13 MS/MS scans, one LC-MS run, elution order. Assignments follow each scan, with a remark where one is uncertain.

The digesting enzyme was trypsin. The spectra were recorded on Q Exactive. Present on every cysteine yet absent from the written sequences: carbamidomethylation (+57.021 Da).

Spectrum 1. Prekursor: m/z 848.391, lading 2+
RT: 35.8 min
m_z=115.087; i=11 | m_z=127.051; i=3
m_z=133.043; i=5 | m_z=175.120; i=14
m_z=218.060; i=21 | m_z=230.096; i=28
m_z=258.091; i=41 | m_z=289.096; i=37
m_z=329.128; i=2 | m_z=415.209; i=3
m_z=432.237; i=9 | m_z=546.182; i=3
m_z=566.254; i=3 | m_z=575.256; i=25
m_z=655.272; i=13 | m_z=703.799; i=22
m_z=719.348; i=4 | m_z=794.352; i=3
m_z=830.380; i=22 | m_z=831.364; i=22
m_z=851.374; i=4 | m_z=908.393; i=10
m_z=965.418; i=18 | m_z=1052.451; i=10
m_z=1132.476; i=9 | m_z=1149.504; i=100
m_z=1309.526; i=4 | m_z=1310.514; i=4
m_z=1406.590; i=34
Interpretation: no peptide assigned
Neutral mass: 1694.767 Da

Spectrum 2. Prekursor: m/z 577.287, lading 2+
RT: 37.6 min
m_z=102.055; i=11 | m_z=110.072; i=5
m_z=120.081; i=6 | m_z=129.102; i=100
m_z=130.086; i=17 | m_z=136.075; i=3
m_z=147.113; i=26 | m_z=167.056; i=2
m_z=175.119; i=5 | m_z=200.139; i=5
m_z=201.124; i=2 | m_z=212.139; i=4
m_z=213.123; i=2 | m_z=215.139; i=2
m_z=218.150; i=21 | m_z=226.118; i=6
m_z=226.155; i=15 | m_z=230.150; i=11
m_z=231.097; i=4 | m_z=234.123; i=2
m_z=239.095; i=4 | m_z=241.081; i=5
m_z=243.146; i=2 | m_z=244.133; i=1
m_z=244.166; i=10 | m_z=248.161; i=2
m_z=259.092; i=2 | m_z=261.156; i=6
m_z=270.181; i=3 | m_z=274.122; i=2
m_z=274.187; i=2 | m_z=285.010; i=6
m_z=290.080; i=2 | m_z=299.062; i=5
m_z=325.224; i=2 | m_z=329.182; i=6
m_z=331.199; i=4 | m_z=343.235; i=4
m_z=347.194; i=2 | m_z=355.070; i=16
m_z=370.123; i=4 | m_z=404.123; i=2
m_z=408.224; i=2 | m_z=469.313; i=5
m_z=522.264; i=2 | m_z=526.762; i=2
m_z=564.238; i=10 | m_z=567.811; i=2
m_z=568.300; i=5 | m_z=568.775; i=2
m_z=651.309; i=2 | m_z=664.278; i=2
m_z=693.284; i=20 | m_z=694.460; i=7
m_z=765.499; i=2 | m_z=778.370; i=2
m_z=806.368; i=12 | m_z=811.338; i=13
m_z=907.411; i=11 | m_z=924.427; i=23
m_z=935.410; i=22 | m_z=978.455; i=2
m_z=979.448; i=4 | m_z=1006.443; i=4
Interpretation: TKLCENFNK [very high, 99%]
Neutral mass: 1152.559 Da
Assignments: 147.113 is y1 | 261.156 is y2 | 408.224 is y3 | 522.264 is y4 | 651.309 is y5 | 811.338 is y6 | 924.427 is y7 | 526.762 is y8^2 | 230.150 is b2 | 343.235 is b3 | 129.102 is y1-18 | 130.086 is y1-17 | 243.146 is y2-18 | 244.133 is y2-17 | 212.139 is b2-18 | 213.123 is b2-17 | 325.224 is b3-18 | 568.775 is precursor-17^2 | 404.123 is internal-CEN | 102.055 is imm E | 120.081 is imm F

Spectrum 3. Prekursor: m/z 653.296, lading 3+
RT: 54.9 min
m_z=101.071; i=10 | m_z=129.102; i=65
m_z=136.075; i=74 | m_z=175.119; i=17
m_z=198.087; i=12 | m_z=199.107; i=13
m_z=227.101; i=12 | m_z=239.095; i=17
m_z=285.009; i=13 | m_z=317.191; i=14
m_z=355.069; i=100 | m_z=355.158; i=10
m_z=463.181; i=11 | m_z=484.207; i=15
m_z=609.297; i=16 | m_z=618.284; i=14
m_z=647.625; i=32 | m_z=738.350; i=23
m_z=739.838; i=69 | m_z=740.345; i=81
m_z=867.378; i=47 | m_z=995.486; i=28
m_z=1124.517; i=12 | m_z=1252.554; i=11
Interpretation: QSYTPEQEKEEYEAAR [very high, 99%]
Neutral mass: 1956.866 Da
Assignments: 175.119 is y1 | 317.191 is y3 | 609.297 is y5 | 738.350 is y6 | 867.378 is y7 | 995.486 is y8 | 1124.517 is y9 | 739.838 is y12^2 | 618.284 is y10-17^2 | 198.087 is b2-18 | 463.181 is b4-17 | 101.071 is a1 | 647.625 is precursor-17^3 | 199.107 is internal-TP | 227.101 is internal-PE | 355.158 is internal-PEQ | 136.075 is imm Y | 740.345 is y12^2 iso1

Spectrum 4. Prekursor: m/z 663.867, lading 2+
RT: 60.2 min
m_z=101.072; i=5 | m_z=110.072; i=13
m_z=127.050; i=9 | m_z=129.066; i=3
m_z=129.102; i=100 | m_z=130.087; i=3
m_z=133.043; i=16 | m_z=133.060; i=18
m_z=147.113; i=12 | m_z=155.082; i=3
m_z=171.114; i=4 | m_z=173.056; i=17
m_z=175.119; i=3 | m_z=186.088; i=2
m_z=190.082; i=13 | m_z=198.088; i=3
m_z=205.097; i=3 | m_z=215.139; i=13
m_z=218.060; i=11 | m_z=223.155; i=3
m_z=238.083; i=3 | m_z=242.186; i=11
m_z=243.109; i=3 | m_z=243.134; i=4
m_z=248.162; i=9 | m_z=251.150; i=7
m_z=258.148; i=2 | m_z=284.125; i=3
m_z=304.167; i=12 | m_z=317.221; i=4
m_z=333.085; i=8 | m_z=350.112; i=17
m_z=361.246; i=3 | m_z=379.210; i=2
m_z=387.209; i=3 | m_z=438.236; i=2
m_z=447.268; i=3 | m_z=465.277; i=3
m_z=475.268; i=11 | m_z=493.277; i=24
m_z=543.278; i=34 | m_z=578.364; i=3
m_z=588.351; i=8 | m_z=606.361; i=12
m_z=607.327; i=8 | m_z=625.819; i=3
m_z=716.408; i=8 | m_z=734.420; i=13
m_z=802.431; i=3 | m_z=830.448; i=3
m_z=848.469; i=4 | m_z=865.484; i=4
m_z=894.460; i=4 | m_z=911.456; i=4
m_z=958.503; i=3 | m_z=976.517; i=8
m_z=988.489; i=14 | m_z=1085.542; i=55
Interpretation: unknown
Neutral mass: 1325.719 Da

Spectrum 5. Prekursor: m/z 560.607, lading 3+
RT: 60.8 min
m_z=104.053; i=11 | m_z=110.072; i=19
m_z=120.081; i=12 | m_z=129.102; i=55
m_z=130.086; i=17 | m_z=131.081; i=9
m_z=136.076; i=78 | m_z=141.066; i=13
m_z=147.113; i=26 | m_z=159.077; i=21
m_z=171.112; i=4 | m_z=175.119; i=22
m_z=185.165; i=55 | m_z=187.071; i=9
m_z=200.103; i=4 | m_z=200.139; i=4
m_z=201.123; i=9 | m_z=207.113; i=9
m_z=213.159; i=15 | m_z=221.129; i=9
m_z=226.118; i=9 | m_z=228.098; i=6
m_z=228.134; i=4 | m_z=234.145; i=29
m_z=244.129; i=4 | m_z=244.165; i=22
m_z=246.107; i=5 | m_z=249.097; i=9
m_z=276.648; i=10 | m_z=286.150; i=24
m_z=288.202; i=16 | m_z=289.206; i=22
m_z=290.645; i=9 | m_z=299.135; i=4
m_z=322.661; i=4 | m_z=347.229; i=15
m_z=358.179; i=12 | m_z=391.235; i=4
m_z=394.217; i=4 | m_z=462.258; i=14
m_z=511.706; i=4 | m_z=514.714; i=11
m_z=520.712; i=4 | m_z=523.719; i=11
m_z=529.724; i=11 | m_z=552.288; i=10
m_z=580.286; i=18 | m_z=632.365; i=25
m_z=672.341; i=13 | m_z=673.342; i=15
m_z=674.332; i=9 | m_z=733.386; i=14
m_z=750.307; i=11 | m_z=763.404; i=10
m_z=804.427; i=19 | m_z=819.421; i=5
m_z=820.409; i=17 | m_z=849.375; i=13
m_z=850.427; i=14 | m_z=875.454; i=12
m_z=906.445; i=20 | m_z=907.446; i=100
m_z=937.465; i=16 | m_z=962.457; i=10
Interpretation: ADKQHFSSM[Oxidation]GLDLSK [high, 90%]; or ADKQH[Oxidation]FSSMGLDLSK [very low, 5%]
These differ only in where the modification sits.
Neutral mass: 1678.799 Da
Assignments for the first candidate: 147.113 is y1 | 234.145 is y2 | 347.229 is y3 | 462.258 is y4 | 632.365 is y6 | 187.071 is b2 | 580.286 is b5 | 290.645 is b5^2 | 129.102 is y1-18 | 130.086 is y1-17 | 159.077 is a2 | 552.288 is a5 | 394.217 is internal-KQH | 104.053 is imm M | 110.072 is imm H | 120.081 is imm F

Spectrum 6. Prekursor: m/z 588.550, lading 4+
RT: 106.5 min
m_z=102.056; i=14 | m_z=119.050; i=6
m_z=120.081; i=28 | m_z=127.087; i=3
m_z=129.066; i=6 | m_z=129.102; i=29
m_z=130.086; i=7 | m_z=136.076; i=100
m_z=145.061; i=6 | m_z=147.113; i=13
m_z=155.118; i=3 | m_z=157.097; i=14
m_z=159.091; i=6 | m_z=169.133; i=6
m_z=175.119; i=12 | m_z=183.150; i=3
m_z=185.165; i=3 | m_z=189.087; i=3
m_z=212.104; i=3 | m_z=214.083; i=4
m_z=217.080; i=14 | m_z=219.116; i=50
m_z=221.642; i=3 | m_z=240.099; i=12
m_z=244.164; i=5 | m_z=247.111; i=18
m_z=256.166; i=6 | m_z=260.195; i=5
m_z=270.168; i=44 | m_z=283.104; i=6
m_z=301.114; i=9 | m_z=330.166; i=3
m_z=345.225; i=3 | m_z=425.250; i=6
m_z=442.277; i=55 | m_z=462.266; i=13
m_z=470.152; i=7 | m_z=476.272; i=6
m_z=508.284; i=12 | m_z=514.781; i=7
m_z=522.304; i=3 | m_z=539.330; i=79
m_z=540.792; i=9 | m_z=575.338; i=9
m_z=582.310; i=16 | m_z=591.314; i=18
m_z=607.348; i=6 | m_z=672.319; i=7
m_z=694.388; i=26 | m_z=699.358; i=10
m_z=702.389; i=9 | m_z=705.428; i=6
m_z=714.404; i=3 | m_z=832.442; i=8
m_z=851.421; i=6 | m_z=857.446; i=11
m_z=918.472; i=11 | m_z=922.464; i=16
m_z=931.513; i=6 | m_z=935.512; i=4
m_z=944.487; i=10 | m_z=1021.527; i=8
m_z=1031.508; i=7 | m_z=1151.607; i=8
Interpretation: none found
Neutral mass: 2350.171 Da

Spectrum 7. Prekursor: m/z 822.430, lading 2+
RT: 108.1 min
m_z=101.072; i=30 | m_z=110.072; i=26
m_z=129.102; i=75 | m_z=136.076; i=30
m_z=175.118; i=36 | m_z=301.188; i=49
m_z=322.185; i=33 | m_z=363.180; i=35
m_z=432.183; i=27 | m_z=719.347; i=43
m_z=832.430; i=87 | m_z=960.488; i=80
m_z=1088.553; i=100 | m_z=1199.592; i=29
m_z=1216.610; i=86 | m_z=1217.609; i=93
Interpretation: LSAGVQQQLNLEGMR [very high, 99%]
Neutral mass: 1642.845 Da
Assignments: 175.118 is y1 | 363.180 is y3 | 719.347 is y6 | 832.430 is y7 | 960.488 is y8 | 1088.553 is y9 | 1216.610 is y10 | 101.072 is imm Q | 1217.609 is y10 iso1

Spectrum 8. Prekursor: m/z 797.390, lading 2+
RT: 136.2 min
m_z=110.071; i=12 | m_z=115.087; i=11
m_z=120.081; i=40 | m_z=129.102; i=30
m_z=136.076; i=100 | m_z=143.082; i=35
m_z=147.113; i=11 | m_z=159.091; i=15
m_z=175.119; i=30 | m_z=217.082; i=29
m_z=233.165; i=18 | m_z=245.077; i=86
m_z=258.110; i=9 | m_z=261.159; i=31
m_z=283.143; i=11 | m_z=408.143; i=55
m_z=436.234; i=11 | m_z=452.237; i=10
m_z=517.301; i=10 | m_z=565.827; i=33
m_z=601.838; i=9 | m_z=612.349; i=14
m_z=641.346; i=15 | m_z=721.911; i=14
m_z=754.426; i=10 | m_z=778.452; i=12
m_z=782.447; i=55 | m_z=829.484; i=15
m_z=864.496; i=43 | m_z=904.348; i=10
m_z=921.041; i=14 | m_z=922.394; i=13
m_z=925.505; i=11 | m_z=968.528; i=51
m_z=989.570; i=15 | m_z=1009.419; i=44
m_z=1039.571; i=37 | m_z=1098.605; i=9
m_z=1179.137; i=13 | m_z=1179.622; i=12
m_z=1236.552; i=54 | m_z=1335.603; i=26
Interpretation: DEYFAWGLHQISK [high, 95%]
Neutral mass: 1592.765 Da
Assignments: 147.113 is y1 | 612.349 is y5 | 782.447 is y7 | 968.528 is y8 | 1039.571 is y9 | 245.077 is b2 | 408.143 is b3 | 129.102 is y1-18 | 217.082 is a2 | 436.234 is internal-GLHQ | 110.071 is imm H | 120.081 is imm F | 136.076 is imm Y | 159.091 is imm W

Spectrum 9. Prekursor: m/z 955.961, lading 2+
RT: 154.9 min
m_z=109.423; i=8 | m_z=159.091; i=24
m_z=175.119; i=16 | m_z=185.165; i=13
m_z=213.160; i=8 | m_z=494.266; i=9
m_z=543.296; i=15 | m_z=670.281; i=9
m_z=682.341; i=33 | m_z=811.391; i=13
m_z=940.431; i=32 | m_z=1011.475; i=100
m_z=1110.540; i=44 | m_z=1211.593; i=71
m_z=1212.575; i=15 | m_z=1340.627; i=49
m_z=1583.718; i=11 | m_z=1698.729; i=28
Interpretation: unidentified
Neutral mass: 1909.907 Da

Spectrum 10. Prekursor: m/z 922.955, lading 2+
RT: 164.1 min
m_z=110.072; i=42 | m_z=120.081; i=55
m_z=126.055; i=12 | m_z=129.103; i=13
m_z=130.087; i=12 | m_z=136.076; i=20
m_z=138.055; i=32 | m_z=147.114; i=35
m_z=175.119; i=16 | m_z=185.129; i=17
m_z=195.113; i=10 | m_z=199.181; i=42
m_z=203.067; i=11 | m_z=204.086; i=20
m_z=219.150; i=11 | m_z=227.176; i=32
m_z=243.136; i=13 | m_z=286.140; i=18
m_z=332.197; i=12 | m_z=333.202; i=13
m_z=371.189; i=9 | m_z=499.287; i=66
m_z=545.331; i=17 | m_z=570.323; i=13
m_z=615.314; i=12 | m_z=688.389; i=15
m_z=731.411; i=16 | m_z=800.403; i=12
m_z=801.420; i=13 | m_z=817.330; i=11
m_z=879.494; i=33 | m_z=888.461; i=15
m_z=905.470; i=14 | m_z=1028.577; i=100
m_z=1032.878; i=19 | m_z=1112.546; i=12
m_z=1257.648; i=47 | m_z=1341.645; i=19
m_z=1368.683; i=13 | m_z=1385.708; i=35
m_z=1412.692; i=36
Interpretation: LGDSSQGGDPSLWGDLLK [high, 90%]
Neutral mass: 1843.895 Da
Assignments: 147.114 is y1 | 545.331 is y5 | 731.411 is y6 | 1028.577 is y9 | 1257.648 is y12 | 1385.708 is y13 | 286.140 is b3 | 817.330 is b9 | 129.103 is y1-18 | 130.087 is y1-17 | 1368.683 is y13-17

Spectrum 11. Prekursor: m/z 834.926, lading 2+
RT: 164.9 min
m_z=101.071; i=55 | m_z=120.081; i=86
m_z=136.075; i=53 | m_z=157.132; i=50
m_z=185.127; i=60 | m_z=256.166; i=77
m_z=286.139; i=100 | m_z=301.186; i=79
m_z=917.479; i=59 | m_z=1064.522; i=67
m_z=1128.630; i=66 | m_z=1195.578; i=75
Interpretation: ALAAFMFNTEEAVVR [high, 90%]
Neutral mass: 1667.837 Da
Assignments: 917.479 is y8 | 1064.522 is y9 | 1195.578 is y10 | 185.127 is b2 | 256.166 is b3 | 157.132 is a2 | 120.081 is imm F

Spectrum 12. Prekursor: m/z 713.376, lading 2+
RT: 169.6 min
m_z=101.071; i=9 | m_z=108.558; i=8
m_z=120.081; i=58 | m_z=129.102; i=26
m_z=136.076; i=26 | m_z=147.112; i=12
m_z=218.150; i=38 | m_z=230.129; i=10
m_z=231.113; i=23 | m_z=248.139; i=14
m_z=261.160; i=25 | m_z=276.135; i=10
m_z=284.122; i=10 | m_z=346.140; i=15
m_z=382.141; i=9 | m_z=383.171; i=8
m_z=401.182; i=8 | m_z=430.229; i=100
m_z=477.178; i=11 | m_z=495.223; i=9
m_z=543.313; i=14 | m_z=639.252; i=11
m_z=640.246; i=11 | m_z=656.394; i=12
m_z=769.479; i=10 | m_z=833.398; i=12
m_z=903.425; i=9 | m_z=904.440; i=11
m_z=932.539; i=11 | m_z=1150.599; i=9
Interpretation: not identified
Neutral mass: 1424.737 Da

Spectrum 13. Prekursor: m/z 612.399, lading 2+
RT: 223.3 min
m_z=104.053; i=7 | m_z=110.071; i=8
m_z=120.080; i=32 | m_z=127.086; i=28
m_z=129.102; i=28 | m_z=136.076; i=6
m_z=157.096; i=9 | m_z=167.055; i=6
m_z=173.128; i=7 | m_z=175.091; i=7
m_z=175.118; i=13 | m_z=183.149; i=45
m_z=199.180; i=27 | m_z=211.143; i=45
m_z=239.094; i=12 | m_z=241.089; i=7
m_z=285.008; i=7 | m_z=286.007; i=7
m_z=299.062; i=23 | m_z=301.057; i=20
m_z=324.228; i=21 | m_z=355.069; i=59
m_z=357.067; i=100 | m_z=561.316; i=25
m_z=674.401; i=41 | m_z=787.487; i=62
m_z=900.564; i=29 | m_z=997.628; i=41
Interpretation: LLPLIICLLR [very high, 98%]
Neutral mass: 1222.783 Da
Assignments: 175.118 is y1 | 561.316 is y4 | 674.401 is y5 | 787.487 is y6 | 900.564 is y7 | 997.628 is y8 | 324.228 is b3 | 199.180 is a2